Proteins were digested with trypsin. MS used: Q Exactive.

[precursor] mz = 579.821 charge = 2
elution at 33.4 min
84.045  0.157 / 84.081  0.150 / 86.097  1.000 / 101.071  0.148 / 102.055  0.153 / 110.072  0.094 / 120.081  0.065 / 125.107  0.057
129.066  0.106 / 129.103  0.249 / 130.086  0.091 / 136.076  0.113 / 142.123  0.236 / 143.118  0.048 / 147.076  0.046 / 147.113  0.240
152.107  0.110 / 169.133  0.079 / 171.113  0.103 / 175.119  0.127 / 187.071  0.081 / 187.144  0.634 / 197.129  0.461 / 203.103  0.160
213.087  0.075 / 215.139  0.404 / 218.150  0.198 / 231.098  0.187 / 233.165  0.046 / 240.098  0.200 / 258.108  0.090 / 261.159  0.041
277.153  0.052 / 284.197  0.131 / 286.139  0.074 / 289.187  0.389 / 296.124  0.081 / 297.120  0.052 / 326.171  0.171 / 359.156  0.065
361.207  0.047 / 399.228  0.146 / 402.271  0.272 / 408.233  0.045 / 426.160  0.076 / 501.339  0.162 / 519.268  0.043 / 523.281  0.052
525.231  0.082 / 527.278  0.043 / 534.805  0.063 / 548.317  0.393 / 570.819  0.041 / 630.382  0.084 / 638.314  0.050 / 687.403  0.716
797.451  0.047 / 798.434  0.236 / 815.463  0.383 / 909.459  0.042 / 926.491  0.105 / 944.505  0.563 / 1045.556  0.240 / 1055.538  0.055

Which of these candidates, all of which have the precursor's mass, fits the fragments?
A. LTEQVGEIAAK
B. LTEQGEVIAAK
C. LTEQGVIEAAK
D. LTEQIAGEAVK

Selected: B, LTEQGEVIAAK. b and y ions matched: 11 for A, 13 for B, 11 for C and 8 for D.

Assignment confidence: secure, 99%
Matched peaks: 84.045 imm. E-H2O, 84.081 imm. K-NH3, 86.097 imm. L/I, 101.071 imm. Q, 102.055 imm. E, 129.103 y1-H2O+, 130.086 y1-NH3+, 147.113 y1+, 187.071 int(GE), 187.144 a2+, 197.129 b2-H2O+, 203.103 int(TE-CO), 213.087 int(TE-H2O), 215.139 b2+, 218.150 y2+, 231.098 int(TE), 240.098 int(EQ-H2O), 258.108 int(EQ), 284.197 int(VIA), 286.139 int(GEV), 289.187 y3+, 326.171 b3-H2O+, 359.156 int(TEQ), 399.228 y8-H2O++, 402.271 y4+, 408.233 y8++, 501.339 y5+, 523.281 y10++, 570.819 precursor-H2O++, 630.382 y6+, 687.403 y7+, 797.451 y8-H2O+, 798.434 y8-NH3+, 815.463 y8+, 926.491 y9-H2O+, 944.505 y9+, 1045.556 y10+